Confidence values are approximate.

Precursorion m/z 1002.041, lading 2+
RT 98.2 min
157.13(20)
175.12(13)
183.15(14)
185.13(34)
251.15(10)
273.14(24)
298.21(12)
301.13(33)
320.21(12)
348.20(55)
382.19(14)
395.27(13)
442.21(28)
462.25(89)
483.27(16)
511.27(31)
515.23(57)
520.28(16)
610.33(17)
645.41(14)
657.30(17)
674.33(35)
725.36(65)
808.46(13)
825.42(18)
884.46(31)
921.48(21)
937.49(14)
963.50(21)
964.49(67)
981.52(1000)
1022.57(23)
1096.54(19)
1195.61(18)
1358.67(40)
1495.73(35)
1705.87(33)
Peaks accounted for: 175.12 -> y1 | 462.25 -> y3 | 674.33 -> y5 | 884.46 -> y7 | 981.52 -> y8 | 1096.54 -> y9 | 1195.61 -> y10 | 1358.67 -> y11 | 1495.73 -> y12 | 1705.87 -> y14 | 185.13 -> b2 | 298.21 -> b3 | 395.27 -> b4 | 645.41 -> b6 | 808.46 -> b7 | 1022.57 -> b9 | 657.30 -> y5-NH3 | 963.50 -> y8-H2O | 964.49 -> y8-NH3 | 157.13 -> a2 | 251.15 -> int(LH) | 273.14 -> int(HY-CO) | 301.13 -> int(HY) | 348.20 -> int(PLH) | 511.27 -> int(PLHY) | 515.23 -> int(HYVD) | 520.28 -> int(PPLPD) | 610.33 -> int(PLHYV) | 725.36 -> int(PLHYVD)
Call: AIIPLHYVDPPLPDWTR
Reliability: 0.99
PTMs: none; Elemental formula: C96H143N23O24; Intensity explained: 93%; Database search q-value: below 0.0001; Neutral mass: 2002.067 Da; Stretches of unproven order: A1-I2, P11-L12, P13-D14, W15-T16

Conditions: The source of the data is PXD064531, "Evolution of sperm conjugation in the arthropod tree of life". Conditions of this sample: organism: Cuerna striata; material: spermatostyles (pooled from several males); extract: SDS-PAGE gel slice, in-gel tryptic digest; fraction: gel slice 2. The digestion used trypsin. MS used: Orbitrap Fusion Lumos.